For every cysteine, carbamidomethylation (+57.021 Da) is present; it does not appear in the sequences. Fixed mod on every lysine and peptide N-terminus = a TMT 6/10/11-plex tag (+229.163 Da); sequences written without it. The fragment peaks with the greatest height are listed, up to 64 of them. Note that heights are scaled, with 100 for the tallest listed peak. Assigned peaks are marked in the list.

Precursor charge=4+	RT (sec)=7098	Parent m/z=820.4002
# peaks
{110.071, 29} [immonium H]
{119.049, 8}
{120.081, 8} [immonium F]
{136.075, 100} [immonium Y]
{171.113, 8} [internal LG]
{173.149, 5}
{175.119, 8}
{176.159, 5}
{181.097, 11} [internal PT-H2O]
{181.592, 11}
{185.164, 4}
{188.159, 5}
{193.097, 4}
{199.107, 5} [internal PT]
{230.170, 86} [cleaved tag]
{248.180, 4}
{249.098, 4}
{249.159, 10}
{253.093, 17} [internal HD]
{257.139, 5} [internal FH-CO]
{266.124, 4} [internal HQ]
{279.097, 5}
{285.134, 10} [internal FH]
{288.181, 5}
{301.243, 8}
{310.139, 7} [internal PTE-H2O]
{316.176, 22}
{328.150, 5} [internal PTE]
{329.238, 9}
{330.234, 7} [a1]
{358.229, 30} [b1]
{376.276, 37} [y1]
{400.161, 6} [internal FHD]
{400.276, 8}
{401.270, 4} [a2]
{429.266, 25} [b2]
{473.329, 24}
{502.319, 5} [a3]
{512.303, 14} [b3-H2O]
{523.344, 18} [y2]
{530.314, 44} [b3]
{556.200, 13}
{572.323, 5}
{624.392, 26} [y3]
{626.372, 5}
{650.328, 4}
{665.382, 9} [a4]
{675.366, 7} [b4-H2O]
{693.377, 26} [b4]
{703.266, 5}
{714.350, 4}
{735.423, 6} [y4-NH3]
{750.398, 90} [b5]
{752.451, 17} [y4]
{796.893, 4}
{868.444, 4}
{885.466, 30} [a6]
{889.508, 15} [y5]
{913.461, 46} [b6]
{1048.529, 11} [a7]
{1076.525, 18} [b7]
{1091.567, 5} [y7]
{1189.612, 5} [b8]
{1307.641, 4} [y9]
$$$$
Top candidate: QATYGYYLGNPTEFHDTSDHQTFK, 0.99
Error: -0.2 ppm
Bond coverage: 15 of 23
Observed mass: 3277.572 Da
Order taken from the database: G9-H15, D16-T17, S18-D19

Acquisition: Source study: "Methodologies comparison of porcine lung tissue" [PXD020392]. Sample from Sus scrofa domesticus. Conditions of this sample: material: lung tissue; tmt mix: control and hydrogen sulfide inhalation lung samples; fraction: fraction 4. Peptides were produced with trypsin as the protease. The instrument was Orbitrap Fusion Lumos, and the fragmentation method was HCD.